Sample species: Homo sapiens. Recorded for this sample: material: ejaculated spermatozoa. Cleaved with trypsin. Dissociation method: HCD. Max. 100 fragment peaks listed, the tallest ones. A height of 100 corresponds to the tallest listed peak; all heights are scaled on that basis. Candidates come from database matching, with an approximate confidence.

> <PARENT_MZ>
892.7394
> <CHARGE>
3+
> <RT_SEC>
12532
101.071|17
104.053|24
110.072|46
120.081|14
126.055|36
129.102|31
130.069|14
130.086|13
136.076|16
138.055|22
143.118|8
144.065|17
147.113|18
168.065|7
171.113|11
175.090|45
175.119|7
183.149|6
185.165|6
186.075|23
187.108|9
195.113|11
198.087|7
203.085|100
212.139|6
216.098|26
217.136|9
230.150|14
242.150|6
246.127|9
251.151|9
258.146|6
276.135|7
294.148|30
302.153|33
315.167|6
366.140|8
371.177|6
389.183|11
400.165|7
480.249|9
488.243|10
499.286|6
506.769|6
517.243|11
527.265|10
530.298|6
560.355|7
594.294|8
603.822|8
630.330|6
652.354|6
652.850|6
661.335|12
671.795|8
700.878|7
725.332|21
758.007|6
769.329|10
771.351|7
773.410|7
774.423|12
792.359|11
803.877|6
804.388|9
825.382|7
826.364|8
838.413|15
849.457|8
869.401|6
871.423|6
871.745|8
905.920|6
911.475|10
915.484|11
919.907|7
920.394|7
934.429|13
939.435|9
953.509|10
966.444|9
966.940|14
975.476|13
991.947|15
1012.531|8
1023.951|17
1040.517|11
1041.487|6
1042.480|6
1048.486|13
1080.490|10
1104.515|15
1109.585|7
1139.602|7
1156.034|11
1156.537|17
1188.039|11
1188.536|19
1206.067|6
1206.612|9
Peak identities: Imm-Q at 101.071; Imm-M at 104.053; Imm-H at 110.072; y1-H2O at 129.102; y1-NH3 at 130.086; int AV-CO at 143.118; y1 at 147.113; int AV at 171.113; a2 at 175.090; int VS at 187.108; int SQ-H2O at 198.087; b2 at 203.085; int SQ at 216.098; y2-CH4SO at 230.150; int QI at 242.150; int HL at 251.151; int AVS at 258.146; y2 at 294.148; b3 at 302.153; int VSQ at 315.167; b4-H2O at 371.177; b4 at 389.183; y4 at 480.249; y8++ at 488.243; b5 at 517.243; y5 at 594.294; b6 at 630.330; y6-CH4SO at 661.335; b13++ at 671.795; y6 at 725.332; y7-CH4SO at 774.423; y21+++ at 792.359; y14++ at 803.877; y22+++ at 825.382; y7 at 838.413; y15++ at 869.401; y8-CH4SO at 911.475; b17++ at 919.907; y17-CH4SO++ at 934.429; b9 at 939.435; y17++ at 966.444; y17++ M+1 at 966.940; y8 at 975.476; y18-CH4SO++ at 991.947; y18++ at 1023.951; y9-CH4SO at 1040.517; y19-CH4SO++ at 1048.486; y19++ at 1080.490; y9 at 1104.515; y21-CH4SO++ at 1156.034; y21-CH4SO++ M+1 at 1156.537; y21++ at 1188.039; y21++ M+1 at 1188.536
Interpretation: MAVSQIDGHMSGQMVEHLMNSVM[Oxidation]K (prob. 0.99)
Chemical formula: C109H182N32O36S5; Calculated mass: 2675.1998 Da; Mass error: -1.3 ppm; Share of listed intensity explained: 65%; Protein: A-kinase anchor protein 3 (AKAP3, O75969); Residues: 656-679; Observed mass: 2675.196 Da; Residues whose order the peaks leave open: M1-A2, G8-H9, S11-Q13, M14-V15, S21-V22